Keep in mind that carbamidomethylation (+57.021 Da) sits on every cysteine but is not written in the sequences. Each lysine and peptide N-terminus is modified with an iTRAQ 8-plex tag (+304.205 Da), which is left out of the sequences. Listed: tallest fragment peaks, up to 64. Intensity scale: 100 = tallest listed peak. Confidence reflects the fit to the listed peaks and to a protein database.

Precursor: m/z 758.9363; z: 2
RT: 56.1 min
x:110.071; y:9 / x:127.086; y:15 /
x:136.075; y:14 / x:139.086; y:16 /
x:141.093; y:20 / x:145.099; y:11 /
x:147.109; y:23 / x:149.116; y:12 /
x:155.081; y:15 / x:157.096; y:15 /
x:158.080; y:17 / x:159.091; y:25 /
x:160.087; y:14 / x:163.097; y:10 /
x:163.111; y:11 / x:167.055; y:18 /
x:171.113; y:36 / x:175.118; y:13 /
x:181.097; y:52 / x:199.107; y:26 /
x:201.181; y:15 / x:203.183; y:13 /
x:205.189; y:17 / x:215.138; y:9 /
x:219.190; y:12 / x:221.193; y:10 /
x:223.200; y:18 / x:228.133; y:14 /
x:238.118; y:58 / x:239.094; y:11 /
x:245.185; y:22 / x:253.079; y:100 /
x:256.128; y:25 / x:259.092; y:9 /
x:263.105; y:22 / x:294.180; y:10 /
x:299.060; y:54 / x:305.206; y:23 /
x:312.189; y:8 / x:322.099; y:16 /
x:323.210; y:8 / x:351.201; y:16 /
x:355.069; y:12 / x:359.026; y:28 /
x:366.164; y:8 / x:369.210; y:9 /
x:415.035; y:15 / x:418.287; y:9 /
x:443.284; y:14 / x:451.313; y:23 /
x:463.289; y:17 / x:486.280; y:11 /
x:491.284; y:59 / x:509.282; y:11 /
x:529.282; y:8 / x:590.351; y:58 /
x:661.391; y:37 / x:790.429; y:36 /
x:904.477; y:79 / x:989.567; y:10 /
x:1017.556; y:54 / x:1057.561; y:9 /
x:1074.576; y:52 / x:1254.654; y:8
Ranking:
1. WVAENLGPTLL: 0.99
PTMs: only the fixed ones
Formula: C64[13C]7H113N16[15N]O19
Calculated monoisotopic mass: 1515.8604 Da
Matched intensity: 41%
Backbone bonds with an ion: 8 of 10
Observed mass: 1515.858 Da
Termini: one end was not made by the enzyme
Peak identities: 904.477 -> b5, 491.284 -> b1, 238.118 -> int. GPT-H2O, 590.351 -> b2, 1017.556 -> b6, 1074.576 -> b7, 661.391 -> b3, 790.429 -> b4, 159.091 -> Imm-W, 256.128 -> int. GPT, 245.185 -> y2, 463.289 -> a1, 443.284 -> y4, 294.180 -> int. PTL-H2O, 989.567 -> a6, 369.210 -> int. LGPT, 1057.561 -> b7-NH3, 312.189 -> int. PTL, 1254.654 -> b9-H2O

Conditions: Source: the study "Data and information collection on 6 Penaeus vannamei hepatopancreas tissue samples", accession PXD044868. The sample material stems from Penaeus vannamei. Recorded for this sample: material: hepatopancreas; treatment: white spot syndrome virus infection; time: 12 h post infection. The digestion used trypsin. Spectra from Q Exactive HF.